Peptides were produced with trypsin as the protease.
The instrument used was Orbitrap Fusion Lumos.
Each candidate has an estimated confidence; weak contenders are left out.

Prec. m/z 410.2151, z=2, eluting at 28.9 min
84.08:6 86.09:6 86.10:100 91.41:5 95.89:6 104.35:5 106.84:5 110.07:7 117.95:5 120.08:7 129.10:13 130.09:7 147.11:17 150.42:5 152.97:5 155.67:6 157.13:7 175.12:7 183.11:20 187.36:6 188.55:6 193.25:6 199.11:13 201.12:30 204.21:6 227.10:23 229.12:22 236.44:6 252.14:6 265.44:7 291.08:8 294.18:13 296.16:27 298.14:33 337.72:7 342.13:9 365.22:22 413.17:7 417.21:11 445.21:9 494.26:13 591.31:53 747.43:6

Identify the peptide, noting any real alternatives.
IDPEAFK [99%]

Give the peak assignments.
86.10 imm. L/I | 591.31 y5 | 298.14 internal PEA | 201.12 a2 | 296.16 y5^2+ | 227.10 internal PE | 365.22 y3 | 229.12 b2 | 147.11 y1 | 294.18 y2 | 494.26 y4 | 199.11 internal PE-CO | 129.10 y1-H2O | 445.21 internal PEAF | 342.13 internal DPE | 120.08 imm. F | 130.09 y1-NH3 | 413.17 internal DPEA | 84.08 imm. K-NH3

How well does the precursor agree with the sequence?
The m/z calculates to 410.2160, so the error is -2.2 ppm.